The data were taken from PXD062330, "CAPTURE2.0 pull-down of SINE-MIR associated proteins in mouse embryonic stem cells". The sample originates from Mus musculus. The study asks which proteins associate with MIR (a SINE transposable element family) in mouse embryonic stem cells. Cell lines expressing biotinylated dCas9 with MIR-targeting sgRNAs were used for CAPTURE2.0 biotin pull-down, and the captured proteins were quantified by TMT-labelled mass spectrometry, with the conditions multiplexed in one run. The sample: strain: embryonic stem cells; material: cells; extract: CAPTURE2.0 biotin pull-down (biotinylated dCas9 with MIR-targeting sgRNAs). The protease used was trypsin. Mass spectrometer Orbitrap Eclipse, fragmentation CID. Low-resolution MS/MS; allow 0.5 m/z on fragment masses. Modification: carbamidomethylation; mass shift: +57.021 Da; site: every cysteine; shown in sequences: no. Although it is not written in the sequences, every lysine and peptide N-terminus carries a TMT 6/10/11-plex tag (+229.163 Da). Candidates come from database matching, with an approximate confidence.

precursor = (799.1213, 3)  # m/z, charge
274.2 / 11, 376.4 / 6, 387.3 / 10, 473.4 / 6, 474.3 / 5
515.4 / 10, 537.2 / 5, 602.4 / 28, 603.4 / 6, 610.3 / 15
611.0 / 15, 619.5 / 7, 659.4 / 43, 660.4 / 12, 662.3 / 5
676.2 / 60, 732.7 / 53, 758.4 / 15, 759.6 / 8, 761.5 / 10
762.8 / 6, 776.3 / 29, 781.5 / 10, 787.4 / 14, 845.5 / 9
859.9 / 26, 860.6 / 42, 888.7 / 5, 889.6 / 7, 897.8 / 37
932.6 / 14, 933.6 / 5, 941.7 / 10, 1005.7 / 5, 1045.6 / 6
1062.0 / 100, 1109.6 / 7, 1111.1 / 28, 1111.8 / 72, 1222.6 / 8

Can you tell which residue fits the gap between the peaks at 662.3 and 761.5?
A difference of 99.2 is observed; it matches valine (V), residue mass 99.1.

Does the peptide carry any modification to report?
Nope.

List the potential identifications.
FLTAVQGGSFILSSVGSQLVR
Conf.: high

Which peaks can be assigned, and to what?
274.2 [y2], 387.3 [y3], 515.4 [y4], 602.4 [y5], 603.4 [y5 13C], 610.3 [b10-H2O 2+], 619.5 [b10 2+], 659.4 [y6], 660.4 [y6 13C], 662.3 [b4], 676.2 [b11 2+], 732.7 [b12 2+], 758.4 [y7], 761.5 [b5], 776.3 [b13 2+], 845.5 [y8], 888.7 [b16-H2O 2+], 889.6 [b6], 897.8 [b16 2+], 932.6 [y9], 933.6 [y9 13C], 1045.6 [y10], 1062.0 [b19 2+], 1111.1 [b20 2+]

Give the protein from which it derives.
Nuclear pore complex protein Nup133 (Nup133, Q8R0G9), residues 210 to 230.

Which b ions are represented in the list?
b4, b5, b6, b10, b11, b12, b13, b16, b19 and b20.

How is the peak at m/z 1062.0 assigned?
m/z 1062.0 is labelled b19 2+, which refers to the first 19 residues (FLTAVQGGSFILSSVGSQL), charge 2+.

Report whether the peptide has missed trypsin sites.
None.